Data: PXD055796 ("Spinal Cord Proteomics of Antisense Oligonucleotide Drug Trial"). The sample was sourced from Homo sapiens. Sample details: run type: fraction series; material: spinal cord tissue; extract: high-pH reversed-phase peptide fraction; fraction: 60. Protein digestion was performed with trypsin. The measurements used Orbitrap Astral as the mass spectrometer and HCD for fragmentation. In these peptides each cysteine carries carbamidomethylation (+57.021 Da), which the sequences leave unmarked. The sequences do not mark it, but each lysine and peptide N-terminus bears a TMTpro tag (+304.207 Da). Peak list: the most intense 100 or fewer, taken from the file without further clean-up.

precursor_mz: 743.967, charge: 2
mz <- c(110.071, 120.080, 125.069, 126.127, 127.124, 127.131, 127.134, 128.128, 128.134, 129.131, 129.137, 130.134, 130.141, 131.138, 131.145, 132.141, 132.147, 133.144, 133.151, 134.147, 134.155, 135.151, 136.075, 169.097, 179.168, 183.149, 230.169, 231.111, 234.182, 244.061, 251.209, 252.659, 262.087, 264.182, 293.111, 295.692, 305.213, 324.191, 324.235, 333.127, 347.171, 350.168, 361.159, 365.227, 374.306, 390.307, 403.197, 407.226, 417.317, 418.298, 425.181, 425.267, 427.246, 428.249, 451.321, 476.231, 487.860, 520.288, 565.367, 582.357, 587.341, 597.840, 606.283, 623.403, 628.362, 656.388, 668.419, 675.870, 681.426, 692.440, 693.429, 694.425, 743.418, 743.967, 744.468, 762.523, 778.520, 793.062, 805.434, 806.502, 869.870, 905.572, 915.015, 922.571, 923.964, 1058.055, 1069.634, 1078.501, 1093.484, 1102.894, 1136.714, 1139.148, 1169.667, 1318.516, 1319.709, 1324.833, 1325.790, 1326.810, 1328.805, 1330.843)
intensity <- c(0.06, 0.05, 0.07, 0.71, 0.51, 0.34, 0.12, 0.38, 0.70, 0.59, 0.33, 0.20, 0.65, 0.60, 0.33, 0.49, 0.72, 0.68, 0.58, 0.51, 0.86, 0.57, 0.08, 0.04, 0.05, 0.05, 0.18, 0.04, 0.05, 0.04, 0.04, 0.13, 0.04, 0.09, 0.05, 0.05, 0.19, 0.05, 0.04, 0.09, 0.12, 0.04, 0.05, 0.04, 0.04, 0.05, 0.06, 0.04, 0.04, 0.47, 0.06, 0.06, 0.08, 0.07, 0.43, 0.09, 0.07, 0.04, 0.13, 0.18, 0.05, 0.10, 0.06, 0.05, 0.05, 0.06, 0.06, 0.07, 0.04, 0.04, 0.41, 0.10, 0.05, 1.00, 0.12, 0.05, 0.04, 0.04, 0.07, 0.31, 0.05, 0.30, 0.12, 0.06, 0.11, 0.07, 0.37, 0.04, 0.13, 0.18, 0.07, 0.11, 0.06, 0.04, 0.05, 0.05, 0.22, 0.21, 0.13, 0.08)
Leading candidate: LFQLVMK
Match probability: 98%
Modifications: only the fixed ones; Chemical formula: C58[13C]14H121N11[15N]4O15S; Calculated mass: 1485.9238 Da; Backbone bonds with an ion: 6 of 6; Taxon: Homo sapiens; Precursor neutral mass: 1485.919 Da; Residues the ladder does not order: none
Identified fragments:
* 120.080 = imm. F
* 126.127 = reporter ion
* 127.124 = reporter ion
* 127.131 = reporter ion
* 127.134 = reporter ion
* 128.128 = reporter ion
* 128.134 = reporter ion
* 129.131 = reporter ion
* 129.137 = reporter ion
* 130.134 = reporter ion
* 130.141 = reporter ion
* 131.138 = reporter ion
* 131.145 = reporter ion
* 132.141 = reporter ion
* 132.147 = reporter ion
* 133.144 = reporter ion
* 133.151 = reporter ion
* 134.147 = reporter ion
* 134.155 = reporter ion
* 135.151 = reporter ion
* 305.213 = tag ion
* 390.307 = a_1+
* 418.298 = b_1+
* 451.321 = y_1+
* 565.367 = b_2+
* 582.357 = y_2+
* 681.426 = y_3+
* 693.429 = b_3+
* 743.967 = precursor++
* 744.468 = precursor++ isotope
* 806.502 = b_4+
* 905.572 = b_5+
* 922.571 = y_5+
* 1069.634 = y_6+